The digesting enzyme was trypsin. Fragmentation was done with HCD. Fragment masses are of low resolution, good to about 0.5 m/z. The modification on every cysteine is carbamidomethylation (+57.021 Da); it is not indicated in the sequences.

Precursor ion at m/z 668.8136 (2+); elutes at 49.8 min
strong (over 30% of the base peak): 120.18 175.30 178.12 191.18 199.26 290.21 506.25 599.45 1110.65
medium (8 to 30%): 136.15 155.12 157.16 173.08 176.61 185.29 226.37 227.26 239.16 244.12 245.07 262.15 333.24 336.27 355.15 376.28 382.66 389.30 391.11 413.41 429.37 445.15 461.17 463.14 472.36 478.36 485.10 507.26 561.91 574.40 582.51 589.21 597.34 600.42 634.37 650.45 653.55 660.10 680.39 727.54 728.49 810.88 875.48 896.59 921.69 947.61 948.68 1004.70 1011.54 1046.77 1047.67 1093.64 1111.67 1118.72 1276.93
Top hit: AFNEM(ox)Q(deam)PIVDR
Confidence: strong
Modified residues: oxidation on M5 and deamidation on Q6 | Elemental formula: C57H89N15O20S | Calculated monoisotopic mass: 1335.6129 Da | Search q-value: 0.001 | Measured neutral mass: 1335.613 Da
Labelled peaks: immonium F at 120.18, y1-H2O at 157.16, y1 at 175.30, a2 at 191.18, y2 at 290.21, b3 at 333.24, y3 at 389.30, y5 at 599.45, y5 iso1 at 600.42, prec-H2O 2+ at 660.10, y6 at 728.49, y7 at 875.48, y8 at 1004.70, y9 at 1118.72